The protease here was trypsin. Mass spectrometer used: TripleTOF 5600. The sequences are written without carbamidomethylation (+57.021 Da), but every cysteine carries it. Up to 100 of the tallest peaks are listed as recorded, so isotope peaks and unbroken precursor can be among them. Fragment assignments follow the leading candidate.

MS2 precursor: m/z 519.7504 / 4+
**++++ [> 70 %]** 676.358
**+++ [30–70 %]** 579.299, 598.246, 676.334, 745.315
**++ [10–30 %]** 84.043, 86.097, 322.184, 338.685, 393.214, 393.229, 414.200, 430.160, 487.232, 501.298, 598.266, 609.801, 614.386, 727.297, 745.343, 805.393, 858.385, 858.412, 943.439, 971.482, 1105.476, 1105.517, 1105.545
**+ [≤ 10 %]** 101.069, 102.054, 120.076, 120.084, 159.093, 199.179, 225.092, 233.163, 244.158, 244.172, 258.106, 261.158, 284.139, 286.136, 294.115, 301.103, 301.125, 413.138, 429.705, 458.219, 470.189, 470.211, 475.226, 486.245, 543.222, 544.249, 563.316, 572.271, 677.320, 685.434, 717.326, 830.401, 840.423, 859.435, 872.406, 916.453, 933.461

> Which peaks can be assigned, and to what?
y2 +FR 322.184 | y3 +A 393.229 | y4 +W 579.299 | y5 +P 676.358 | y5^2 338.685 | y6 +E 805.393 | y7 +Q 933.461 | y9 +GD 1105.517 | y10^2 +I 609.801 | b5 470.189 | b6 +Q 598.266 | b7 +F 745.315 | b8 +L 858.412 | b8^2 429.705 | b9 +I 971.482 | b9^2 486.245 | b11^2 +GD 572.271 | y7-H2O^2 458.219 | y9-H2O^2 544.249 | y14-H2O^2 830.401 | b3-H2O 294.115 | a3 284.139 | a7 717.326 | internal FL-CO 233.163 | internal QE 258.106 | internal FL 261.158 | internal IGDQ 414.200 | imm. E-H2O 84.043 | imm. L/I 86.097 | imm. Q 101.069 | imm. E 102.054 | imm. F 120.084 | imm. W 159.093

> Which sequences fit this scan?
1. SHSSAQFLIGDQEPWAFR, probability 99%

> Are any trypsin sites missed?
No missed cleavages.

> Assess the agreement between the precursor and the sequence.
Theoretical m/z = 519.7538, thus error = -6.5 ppm.

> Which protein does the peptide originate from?
Protein O-GlcNAcase (OGA, O60502), residues 665 to 682.

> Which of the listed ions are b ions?
b5, b6, b7, b8, b9 and b11.